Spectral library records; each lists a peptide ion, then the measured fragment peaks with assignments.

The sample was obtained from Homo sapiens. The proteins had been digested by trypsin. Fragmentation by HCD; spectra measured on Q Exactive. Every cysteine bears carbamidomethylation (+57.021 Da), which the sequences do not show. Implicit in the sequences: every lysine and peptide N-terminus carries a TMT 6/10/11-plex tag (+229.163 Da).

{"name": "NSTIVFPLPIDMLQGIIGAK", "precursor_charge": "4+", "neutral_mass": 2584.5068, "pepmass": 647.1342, "peaks": [[101.071, 41, "imm Q"], [102.055, 85], [103.054, 52], [103.075, 19], [104.053, 54, "imm M"], [104.399, 20], [110.071, 182], [120.081, 758, "imm F"], [133.086, 19], [136.075, 38], [143.118, 35], [155.070, 64], [159.091, 48], [169.133, 39], [183.149, 237, "internal-PL-CO"], [185.164, 18], [186.087, 41, "internal-QG"], [211.143, 112, "internal-PL"], [217.134, 20], [230.170, 295, "intact tag"], [242.148, 41, "internal-LQ"], [247.075, 38, "internal-DM"], [248.180, 205], [299.171, 49, "internal-LQG"], [326.170, 517, "internal-PID"], [329.240, 18], [347.230, 66], [356.233, 113], [360.159, 18, "internal-IDM"], [372.726, 53], [375.272, 21], [376.275, 645, "y1"], [381.211, 45], [391.768, 19], [405.769, 121], [429.216, 49], [431.247, 22, "b2"], [446.256, 19], [447.313, 232, "y2"], [456.339, 21], [457.212, 138, "internal-PIDM"], [463.307, 20], [470.289, 361], [494.784, 47], [503.330, 59], [504.334, 1000, "y3"], [506.313, 37], [507.316, 511], [514.284, 67, "b3-H2O"], [526.830, 196], [527.386, 19], [532.291, 273, "b3"], [536.306, 77, "internal-PLPID"], [542.302, 34], [562.348, 181], [564.341, 18], [565.337, 102], [570.293, 63, "internal-PIDML"], [570.380, 53], [596.395, 114], [605.382, 18], [606.384, 520], [614.407, 283], [617.419, 520, "y4"], [627.368, 63, "b4-H2O"], [628.360, 24], [644.376, 21], [645.376, 703, "b4"], [651.331, 71], [660.380, 19], [667.344, 43, "internal-PLPIDM"], [683.369, 43], [695.407, 42], [698.347, 41], [705.453, 263], [716.455, 32, "a5"], [717.446, 43], [743.433, 56], [744.444, 837, "b5"], [755.373, 48], [787.525, 162, "y6"], [788.386, 21], [810.528, 205], [818.537, 130], [845.478, 19], [847.007, 48], [863.505, 41], [889.559, 20], [891.513, 494, "b6"], [898.550, 20, "y7-NH3"], [915.583, 89, "y7"], [938.561, 45], [939.570, 571], [988.560, 20, "b7"], [1028.653, 19], [1052.631, 63], [1053.648, 18], [1101.651, 166, "b8"], [1123.692, 108], [1124.675, 48]]}
Estimated confidence: 0.99

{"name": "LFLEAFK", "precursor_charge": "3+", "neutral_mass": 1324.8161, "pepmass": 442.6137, "peaks": [[102.055, 361, "imm E"], [103.055, 56], [120.081, 997, "imm F"], [184.191, 37], [191.119, 53], [230.171, 471, "intact tag"], [262.177, 40, "y2++"], [308.833, 39], [315.260, 199, "a1"], [343.254, 766, "b1"], [376.276, 975, "y1"], [462.327, 186, "a2"], [490.322, 1000, "b2"], [523.345, 590, "y2"], [575.412, 80, "a3"], [586.237, 44], [594.381, 253, "y3"], [603.408, 517, "b3"], [619.279, 40], [704.454, 78, "a4"], [705.412, 63, "y4-H2O"], [726.291, 63], [732.453, 469, "b4"], [803.473, 52], [1259.725, 44]]}
Estimated confidence: 0.99

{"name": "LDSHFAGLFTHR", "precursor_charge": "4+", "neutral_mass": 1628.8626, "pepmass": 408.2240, "peaks": [[103.055, 54], [110.072, 514, "imm H"], [111.056, 14], [116.071, 13], [120.081, 1000, "imm F"], [156.593, 39, "y2++"], [158.092, 29, "y1-NH3"], [175.119, 183, "y1"], [176.590, 11], [183.149, 55], [191.118, 23, "internal-FA-CO"], [195.088, 27], [197.104, 12, "internal-SH-CO"], [207.117, 10, "y3++"], [219.113, 27, "internal-FA"], [225.097, 27, "internal-SH"], [230.171, 211, "intact tag"], [239.114, 37, "internal-TH"], [252.146, 31], [276.134, 25, "internal-FAG"], [278.124, 10], [287.193, 12], [289.207, 11], [294.167, 10, "y2-H2O"], [295.153, 29, "y2-NH3"], [312.178, 100, "y2"], [315.260, 11, "a1"], [317.203, 49], [318.687, 33], [327.692, 224], [331.255, 12], [332.685, 29, "b4-H2O++"], [341.690, 219, "b4++"], [343.255, 40, "b1"], [346.227, 28], [374.224, 320], [376.237, 13], [376.276, 428], [400.276, 13], [401.228, 29], [413.226, 156, "y3"], [415.225, 81, "b5++"], [444.026, 22], [450.744, 44, "b6++"], [458.281, 191, "b2"], [479.253, 76, "b7++"], [489.361, 505], [493.298, 417], [493.371, 14], [517.318, 33, "a3"], [521.293, 940], [527.302, 36, "b3-H2O"], [544.322, 12], [545.314, 174, "b3"], [560.297, 56, "y4"], [602.446, 81], [618.341, 28], [654.372, 36], [682.373, 141, "b4"], [703.434, 54], [730.391, 13], [731.429, 57], [801.436, 23, "y7"]]}
Estimated confidence: 0.99

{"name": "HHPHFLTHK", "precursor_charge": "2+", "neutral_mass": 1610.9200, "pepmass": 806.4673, "peaks": [[110.072, 267, "imm H"], [123.177, 18], [123.185, 29], [123.298, 16], [147.436, 14], [155.126, 19], [157.132, 15], [166.061, 29], [173.150, 124], [175.156, 119], [186.077, 19], [186.749, 13], [188.160, 64], [207.883, 13], [214.109, 25], [217.110, 16], [229.167, 26], [230.171, 920, "intact tag"], [235.119, 361, "internal-HP"], [239.114, 23, "internal-TH"], [247.130, 29], [248.180, 35], [257.142, 15, "internal-HF-CO"], [275.126, 26], [285.136, 58, "internal-HF"], [339.197, 16], [339.235, 290, "a1"], [354.167, 126], [358.223, 21], [366.225, 29], [367.230, 1000, "b1"], [376.276, 439, "y1"], [380.208, 26], [382.188, 93, "internal-PHF"], [426.218, 19], [442.288, 21], [460.298, 102], [476.294, 400, "a2"], [481.252, 20], [495.272, 27, "internal-PHFL"], [499.265, 18, "internal-HFLT"], [503.286, 21], [504.289, 723, "b2"], [513.336, 447, "y2"], [545.826, 18, "y7-H2O++"], [554.825, 108, "y7++"], [578.307, 77], [596.309, 23], [614.382, 338, "y3"], [614.849, 64, "y8-NH3++"], [623.349, 19, "y8++"], [710.398, 29], [715.365, 32], [715.519, 15], [719.365, 16], [720.412, 20], [727.473, 236, "y4"], [728.467, 68], [728.905, 22], [733.375, 69, "internal-PHFLTH"], [738.399, 65, "b4"], [751.387, 25], [755.994, 17], [797.967, 20, "parent-NH3++"], [854.475, 14], [856.507, 21], [857.472, 75, "a5"], [870.435, 16], [874.536, 293, "y5"], [879.480, 19], [885.464, 73, "b5"], [886.624, 15], [950.501, 25], [951.508, 31], [952.511, 64], [954.537, 25], [970.553, 19, "a6"], [998.549, 31, "b6"], [1011.596, 267, "y6"], [1021.574, 18], [1081.569, 62], [1090.617, 65], [1107.624, 24], [1108.648, 885, "y7"], [1110.635, 63], [1227.667, 33], [1236.644, 30, "b8"], [1245.670, 60], [1246.716, 20], [1439.767, 23], [1453.775, 62], [1454.768, 82], [1455.803, 157], [1538.071, 19]]}
Estimated confidence: 0.99

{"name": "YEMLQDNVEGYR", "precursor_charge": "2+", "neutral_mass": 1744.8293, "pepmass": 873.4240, "peaks": [[101.071, 27, "imm Q"], [102.055, 29, "imm E"], [110.072, 139], [112.087, 62, "imm R-NH3"], [120.081, 55], [133.043, 23], [136.076, 153, "imm Y"], [158.092, 55, "y1-NH3"], [173.149, 28], [175.120, 251, "y1"], [175.156, 59], [188.159, 77], [230.171, 1000, "intact tag"], [232.111, 23], [244.092, 29], [247.128, 46], [248.180, 25], [269.114, 55], [315.258, 67], [329.237, 22], [343.254, 111], [345.196, 48], [360.120, 53], [376.277, 464], [377.148, 29], [393.232, 55, "b1"], [395.204, 136, "y3"], [416.267, 62], [426.290, 69], [447.312, 22], [448.233, 60], [472.298, 85], [473.332, 666], [488.175, 24], [494.280, 25, "a2"], [505.316, 80], [522.279, 162, "b2"], [527.333, 83], [529.358, 138], [530.354, 23], [602.374, 402], [626.408, 112], [628.381, 67], [635.369, 24], [653.320, 105, "b3"], [660.364, 22], [673.345, 22], [687.347, 29], [688.351, 81], [699.417, 66], [706.406, 55], [708.373, 23], [709.376, 24], [737.359, 185, "y6"], [755.453, 348], [757.449, 23], [759.372, 23], [766.405, 91, "b4"], [771.396, 24], [772.471, 21], [789.400, 72], [800.425, 47], [801.406, 47], [812.502, 26], [828.453, 55], [840.422, 93], [840.928, 124], [844.492, 42], [845.488, 70], [860.448, 160], [863.433, 23], [863.945, 24], [864.431, 25, "parent-H2O++"], [894.438, 56], [900.493, 53], [973.507, 77], [980.437, 54, "y8"], [1009.493, 94, "b6"], [1010.472, 25], [1069.540, 24], [1093.500, 49], [1114.546, 28], [1123.508, 66, "b7"], [1224.534, 66], [1242.593, 22], [1248.580, 27], [1345.662, 29], [1353.575, 59], [1366.625, 21], [1400.620, 22], [1516.644, 27], [1523.684, 22], [1571.668, 53], [1573.690, 23], [1585.732, 27], [1586.745, 72], [1587.785, 125], [1588.730, 206], [1590.732, 163], [1592.704, 53]]}
Estimated confidence: 0.99

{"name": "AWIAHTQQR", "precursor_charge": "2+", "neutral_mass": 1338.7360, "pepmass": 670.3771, "peaks": [[101.071, 47, "imm Q"], [110.072, 442, "imm H"], [112.088, 61, "imm R-NH3"], [113.072, 32], [115.087, 35], [116.071, 32], [119.082, 17], [155.127, 34], [157.133, 32], [158.093, 64, "y1-NH3"], [159.092, 76, "imm W"], [159.133, 36], [173.150, 49], [175.119, 213, "y1"], [175.156, 63], [186.153, 62], [188.160, 103], [209.104, 72, "internal-AH"], [229.167, 27], [230.114, 40, "internal-TQ"], [230.171, 1000, "intact tag"], [239.115, 75, "internal-HT"], [240.098, 16], [248.181, 133], [266.125, 27], [269.125, 35], [272.176, 37], [273.213, 240, "a1"], [286.151, 73, "y2-NH3"], [301.208, 480, "b1"], [303.178, 40, "y2"], [310.151, 32, "internal-AHT"], [315.260, 30], [321.201, 26], [343.255, 32], [367.173, 27, "internal-HTQ"], [376.277, 138], [380.157, 29], [388.256, 71], [390.740, 35], [396.201, 33], [404.738, 55, "b5++"], [416.251, 159], [431.236, 56, "y3"], [433.253, 33], [446.256, 84, "b6-H2O++"], [454.773, 26], [455.267, 82], [459.291, 130, "a2"], [487.288, 382, "b2"], [496.289, 26], [504.335, 151], [510.286, 38, "b7-H2O++"], [515.257, 29, "y4-NH3"], [519.293, 36, "b7++"], [532.287, 79, "y4"], [535.321, 31], [563.321, 108], [566.273, 31], [572.378, 80, "a3"], [574.318, 34, "b8-H2O++"], [583.318, 50, "b8++"], [591.302, 32], [591.823, 16], [592.827, 30], [599.383, 16], [600.373, 250, "b3"], [609.311, 33], [634.305, 28], [640.363, 30], [641.395, 187], [648.360, 32], [651.341, 34], [652.320, 80, "y5-NH3"], [653.339, 66], [661.371, 42, "parent-H2O++"], [661.869, 83, "parent-NH3++"], [700.378, 99], [723.354, 51, "y6-NH3"], [740.381, 264, "y6"], [775.447, 34], [778.454, 57], [780.470, 58, "a5"], [808.470, 99, "b5"], [809.459, 54], [836.436, 29, "y7-NH3"], [837.437, 59], [853.465, 151, "y7"], [909.506, 39], [925.510, 42], [1022.506, 28], [1039.547, 229, "y8"], [1110.583, 128], [1139.589, 36], [1147.580, 26], [1164.593, 50], [1165.609, 104], [1181.621, 203], [1182.624, 437], [1183.625, 502]]}
Estimated confidence: 0.99